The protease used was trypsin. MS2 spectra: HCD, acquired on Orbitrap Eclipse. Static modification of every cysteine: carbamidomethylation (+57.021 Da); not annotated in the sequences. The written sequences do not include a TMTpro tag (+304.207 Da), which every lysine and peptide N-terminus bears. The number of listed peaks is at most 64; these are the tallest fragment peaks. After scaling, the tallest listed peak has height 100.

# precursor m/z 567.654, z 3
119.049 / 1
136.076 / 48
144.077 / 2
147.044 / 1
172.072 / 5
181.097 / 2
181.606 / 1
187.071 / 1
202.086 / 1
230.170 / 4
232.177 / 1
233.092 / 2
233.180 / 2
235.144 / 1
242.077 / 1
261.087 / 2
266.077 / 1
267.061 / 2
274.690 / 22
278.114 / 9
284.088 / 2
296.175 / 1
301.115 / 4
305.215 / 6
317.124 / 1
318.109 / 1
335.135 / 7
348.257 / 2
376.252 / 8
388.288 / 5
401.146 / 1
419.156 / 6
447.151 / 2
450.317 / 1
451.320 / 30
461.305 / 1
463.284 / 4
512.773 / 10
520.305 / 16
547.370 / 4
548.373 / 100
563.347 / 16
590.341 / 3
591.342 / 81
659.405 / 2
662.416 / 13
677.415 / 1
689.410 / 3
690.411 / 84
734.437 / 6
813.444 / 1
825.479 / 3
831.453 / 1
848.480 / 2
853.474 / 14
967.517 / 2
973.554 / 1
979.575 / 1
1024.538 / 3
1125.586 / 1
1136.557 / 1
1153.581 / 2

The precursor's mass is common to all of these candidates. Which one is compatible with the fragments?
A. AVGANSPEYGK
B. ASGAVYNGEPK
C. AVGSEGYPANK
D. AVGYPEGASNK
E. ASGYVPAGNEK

The answer is B.

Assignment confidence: 99%
Fragment annotation:
548.373	y(2)+
690.411	b(5)+
591.342	b(4)+
136.076	immonium Y
451.320	y(1)+
274.690	y(2)++
520.305	b(3)+
563.347	a(4)+
853.474	b(6)+
662.416	a(5)+
278.114	int YN
376.252	b(1)+
335.135	int YNG
305.215	cleaved tag
734.437	y(4)+
172.072	int NG
463.284	b(2)+
301.115	int NGE
825.479	a(6)+
1024.538	b(8)+
967.517	b(7)+
848.480	y(5)+
348.257	a(1)+
1153.581	b(9)+
659.405	y(3)-H2O+
144.077	int NG-CO
831.453	y(5)-NH3+
187.071	int GE
1125.586	a(9)+
677.415	y(3)+
1136.557	b(9)-NH3+